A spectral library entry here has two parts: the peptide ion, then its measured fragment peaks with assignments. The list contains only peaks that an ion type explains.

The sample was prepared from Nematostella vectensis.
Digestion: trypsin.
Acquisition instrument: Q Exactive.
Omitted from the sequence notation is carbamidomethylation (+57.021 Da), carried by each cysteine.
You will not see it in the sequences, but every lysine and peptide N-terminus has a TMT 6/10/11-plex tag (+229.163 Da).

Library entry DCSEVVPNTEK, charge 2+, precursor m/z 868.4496
212.1021 2 int. PN
230.1690 52 whole tag
345.1954 17 b1
376.2738 31 y1
477.2314 4 a2
505.2254 7 b2
505.3155 9 y2
564.2623 3 a3
592.2593 6 b3
606.3620 6 y3
693.3033 9 a4
703.2926 2 b4-H2O
703.3782 2 y4-NH3
720.4066 5 y4
721.2988 46 b4
792.3730 11 a5
799.4428 4 y5-H2O
817.4574 100 y5
820.3669 70 b5
891.4387 7 a6
916.5259 17 y6
919.4340 72 b6
1015.5909 6 y7
1130.5188 2 b8
1360.6281 5 b10
1391.6958 4 y10
Estimated probability: 99%